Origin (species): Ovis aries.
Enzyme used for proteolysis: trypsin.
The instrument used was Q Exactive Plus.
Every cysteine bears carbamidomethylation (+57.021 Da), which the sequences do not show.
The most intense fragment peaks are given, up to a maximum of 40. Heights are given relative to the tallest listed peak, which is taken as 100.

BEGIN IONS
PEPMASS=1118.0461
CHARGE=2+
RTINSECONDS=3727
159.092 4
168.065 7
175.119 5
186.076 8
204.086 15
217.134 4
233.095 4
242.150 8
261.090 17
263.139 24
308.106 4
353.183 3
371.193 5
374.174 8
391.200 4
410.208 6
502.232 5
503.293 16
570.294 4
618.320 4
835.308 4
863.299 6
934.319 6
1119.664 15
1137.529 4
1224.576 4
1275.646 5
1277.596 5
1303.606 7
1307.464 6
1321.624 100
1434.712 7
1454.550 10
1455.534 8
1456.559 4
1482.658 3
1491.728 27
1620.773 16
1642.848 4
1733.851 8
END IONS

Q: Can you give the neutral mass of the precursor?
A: With 1.00728 as the proton mass, (m/z − 1.00728) × 2 = 2234.078 Da.

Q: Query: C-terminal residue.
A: Arginine [R].

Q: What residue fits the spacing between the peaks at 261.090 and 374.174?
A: A difference of 113.084 is observed; it matches leucine or isoleucine (L/I), residue mass 113.084.

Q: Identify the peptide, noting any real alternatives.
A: MELQLEGLPSSTTTEDNTLR (0.99)

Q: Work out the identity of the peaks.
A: 175.119 y1+, 503.293 y4+, 618.320 y5+, 1137.529 y10+, 1224.576 y11+, 1321.624 y12+, 1434.712 y13+, 1491.728 y14+, 1620.773 y15+, 1733.851 y16+, 261.090 b2+, 374.174 b3+, 502.232 b4+, 1303.606 y12-H2O+, 233.095 a2+, 242.150 int LQ, 353.183 int ELQ-H2O, 371.193 int ELQ

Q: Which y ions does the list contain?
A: y1, y4, y5, y10, y11, y12, y13, y14, y15 and y16.

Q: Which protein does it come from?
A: Uncharacterized protein (PABIR3, A0AC11E6K8), residues 44 to 63.

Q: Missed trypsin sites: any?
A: None present.